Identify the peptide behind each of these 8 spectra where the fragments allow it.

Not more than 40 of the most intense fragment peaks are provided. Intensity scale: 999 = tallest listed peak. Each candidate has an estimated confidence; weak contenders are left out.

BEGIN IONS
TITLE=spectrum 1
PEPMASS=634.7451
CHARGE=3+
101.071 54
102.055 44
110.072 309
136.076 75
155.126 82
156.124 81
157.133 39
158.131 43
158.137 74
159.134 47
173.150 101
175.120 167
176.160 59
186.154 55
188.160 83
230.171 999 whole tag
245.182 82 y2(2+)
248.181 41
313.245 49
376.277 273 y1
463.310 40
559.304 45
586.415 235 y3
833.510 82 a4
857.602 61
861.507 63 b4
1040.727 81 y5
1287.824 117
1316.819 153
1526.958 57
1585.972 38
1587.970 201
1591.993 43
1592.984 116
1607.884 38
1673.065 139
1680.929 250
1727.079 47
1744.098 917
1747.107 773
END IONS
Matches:
1) (tmt)-GK(tmt)GC(cam)PK(tmt)PIK(tmt) picked at isotope +1 [favoured, 80%]

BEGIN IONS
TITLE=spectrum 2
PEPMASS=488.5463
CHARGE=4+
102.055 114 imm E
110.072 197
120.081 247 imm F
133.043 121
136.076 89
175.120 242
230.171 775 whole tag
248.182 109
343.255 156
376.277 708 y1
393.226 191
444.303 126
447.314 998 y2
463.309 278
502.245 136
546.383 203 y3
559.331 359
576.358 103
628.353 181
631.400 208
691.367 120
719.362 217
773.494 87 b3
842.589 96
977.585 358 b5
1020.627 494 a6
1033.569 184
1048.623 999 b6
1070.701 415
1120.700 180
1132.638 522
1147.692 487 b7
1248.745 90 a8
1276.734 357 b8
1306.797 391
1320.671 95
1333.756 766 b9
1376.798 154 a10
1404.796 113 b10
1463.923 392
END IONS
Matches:
1) (tmt)-EGK(tmt)FGAVEGAVAK(tmt) picked at isotope +1 [secure, 99%]
Calculated monoisotopic mass: 1949.1554 Da | Explained intensity: 58% | Bond coverage: 9 of 12 | Source protein: Prostaglandin E synthase 2 (PTGES2, Q9H7Z7)

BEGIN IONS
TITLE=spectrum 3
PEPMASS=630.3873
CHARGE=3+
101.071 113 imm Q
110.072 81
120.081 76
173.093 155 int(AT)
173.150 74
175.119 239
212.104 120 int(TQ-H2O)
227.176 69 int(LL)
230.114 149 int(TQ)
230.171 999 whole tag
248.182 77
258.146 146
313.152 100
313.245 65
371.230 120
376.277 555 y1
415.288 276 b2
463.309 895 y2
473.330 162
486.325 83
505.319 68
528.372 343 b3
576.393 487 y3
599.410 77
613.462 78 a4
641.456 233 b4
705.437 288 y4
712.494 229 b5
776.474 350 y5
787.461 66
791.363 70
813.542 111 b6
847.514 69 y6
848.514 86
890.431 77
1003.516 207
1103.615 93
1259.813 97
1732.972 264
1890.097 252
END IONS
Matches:
1) GK(tmt)LLATQTAAELSK(tmt) [secure, 99%]
Calculated monoisotopic mass: 1888.1399 Da | Explained intensity: 68% | Bond coverage: 11 of 13 | Source protein: Isoform 2 of NADH dehydrogenase [ubiquinone] flavoprotein 3, mitochondrial (NDUFV3, P56181-2)

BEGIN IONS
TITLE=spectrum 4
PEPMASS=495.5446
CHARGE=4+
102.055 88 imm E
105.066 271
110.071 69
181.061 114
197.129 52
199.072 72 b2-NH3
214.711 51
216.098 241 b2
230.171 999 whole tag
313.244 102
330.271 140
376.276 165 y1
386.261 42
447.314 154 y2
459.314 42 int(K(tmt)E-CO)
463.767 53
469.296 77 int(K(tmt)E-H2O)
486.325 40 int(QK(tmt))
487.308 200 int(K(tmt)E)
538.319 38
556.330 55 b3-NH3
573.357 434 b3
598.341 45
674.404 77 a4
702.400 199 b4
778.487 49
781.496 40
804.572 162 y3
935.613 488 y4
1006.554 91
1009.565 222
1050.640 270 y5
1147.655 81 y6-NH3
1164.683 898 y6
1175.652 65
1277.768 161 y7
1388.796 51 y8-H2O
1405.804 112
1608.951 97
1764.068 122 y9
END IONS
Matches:
1) SQK(tmt)EINDMK(tmt)AK(tmt) [secure, 99%]
Calculated monoisotopic mass: 1978.1490 Da | Explained intensity: 75% | Bond coverage: 9 of 10 | Source protein: Cytoskeleton-associated protein 4 (CKAP4, Q07065)

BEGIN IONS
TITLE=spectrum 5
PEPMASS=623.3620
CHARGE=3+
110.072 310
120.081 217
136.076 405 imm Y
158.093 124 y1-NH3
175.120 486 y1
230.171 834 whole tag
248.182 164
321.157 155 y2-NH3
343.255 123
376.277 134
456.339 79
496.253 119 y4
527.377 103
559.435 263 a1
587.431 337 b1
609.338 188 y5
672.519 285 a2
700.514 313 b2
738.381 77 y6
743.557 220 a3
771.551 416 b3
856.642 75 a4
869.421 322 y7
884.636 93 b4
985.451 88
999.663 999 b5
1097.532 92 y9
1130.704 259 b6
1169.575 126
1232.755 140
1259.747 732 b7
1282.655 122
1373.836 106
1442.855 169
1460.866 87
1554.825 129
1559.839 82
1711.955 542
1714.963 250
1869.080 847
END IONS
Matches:
1) (tmt)-K(tmt)LALDMEISAYR [secure, 99%]
Calculated monoisotopic mass: 1867.0643 Da | Explained intensity: 64% | Bond coverage: 9 of 11 | Source protein: Lamin-B1 (LMNB1, P20700)

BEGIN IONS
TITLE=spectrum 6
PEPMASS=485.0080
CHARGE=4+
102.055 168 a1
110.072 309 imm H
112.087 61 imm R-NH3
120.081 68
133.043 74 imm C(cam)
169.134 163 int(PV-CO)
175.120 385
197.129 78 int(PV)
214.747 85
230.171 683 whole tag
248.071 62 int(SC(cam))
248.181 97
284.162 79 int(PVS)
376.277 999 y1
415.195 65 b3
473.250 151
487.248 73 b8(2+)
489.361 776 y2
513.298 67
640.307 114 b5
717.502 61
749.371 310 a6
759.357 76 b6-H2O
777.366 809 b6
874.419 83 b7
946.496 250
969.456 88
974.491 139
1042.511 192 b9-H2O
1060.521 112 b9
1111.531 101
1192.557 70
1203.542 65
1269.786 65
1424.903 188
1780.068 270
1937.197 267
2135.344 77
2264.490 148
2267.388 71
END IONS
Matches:
1) EERPQHPVSC(cam)EVIK(tmt) [secure, 99%]
Calculated monoisotopic mass: 1936.0039 Da | Explained intensity: 66% | Bond coverage: 8 of 13 | Source protein: tRNA-dihydrouridine(20) synthase [NAD(P)+]-like (DUS2, Q9NX74)

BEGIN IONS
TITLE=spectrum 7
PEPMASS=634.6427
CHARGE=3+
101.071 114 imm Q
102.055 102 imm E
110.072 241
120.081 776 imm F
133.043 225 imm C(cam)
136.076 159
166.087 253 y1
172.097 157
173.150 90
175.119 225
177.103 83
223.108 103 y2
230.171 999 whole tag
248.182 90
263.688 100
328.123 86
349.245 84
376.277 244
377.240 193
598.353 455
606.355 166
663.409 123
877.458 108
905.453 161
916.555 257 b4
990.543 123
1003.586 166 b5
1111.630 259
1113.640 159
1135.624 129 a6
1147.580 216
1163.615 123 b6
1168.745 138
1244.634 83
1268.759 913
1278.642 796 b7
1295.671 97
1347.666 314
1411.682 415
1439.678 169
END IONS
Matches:
1) (tmt)-K(tmt)EAESC(cam)DC(cam)LQGF [secure, 99%]
Calculated monoisotopic mass: 1900.9065 Da | Explained intensity: 42% | Bond coverage: 6 of 11

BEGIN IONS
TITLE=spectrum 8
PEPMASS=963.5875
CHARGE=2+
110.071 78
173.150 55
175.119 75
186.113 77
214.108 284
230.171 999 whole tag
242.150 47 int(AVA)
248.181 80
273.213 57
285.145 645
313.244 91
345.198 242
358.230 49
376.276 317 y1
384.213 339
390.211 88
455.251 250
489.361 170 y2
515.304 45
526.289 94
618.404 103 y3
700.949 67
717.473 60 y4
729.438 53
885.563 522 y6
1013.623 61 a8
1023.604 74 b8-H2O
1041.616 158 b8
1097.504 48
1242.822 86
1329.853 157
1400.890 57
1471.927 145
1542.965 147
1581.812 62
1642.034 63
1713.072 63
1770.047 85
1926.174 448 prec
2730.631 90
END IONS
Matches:
1) (tmt)-IAVAAASK(succ)PAVEIK(tmt) [outside chance, 25%]

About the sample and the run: Organism of origin: Homo sapiens. Cleavage enzyme: trypsin. The experiment used Q Exactive HF-X as its mass spectrometer. Where isotope peaks gave a fragment's charge, it was converted to its singly charged m/z.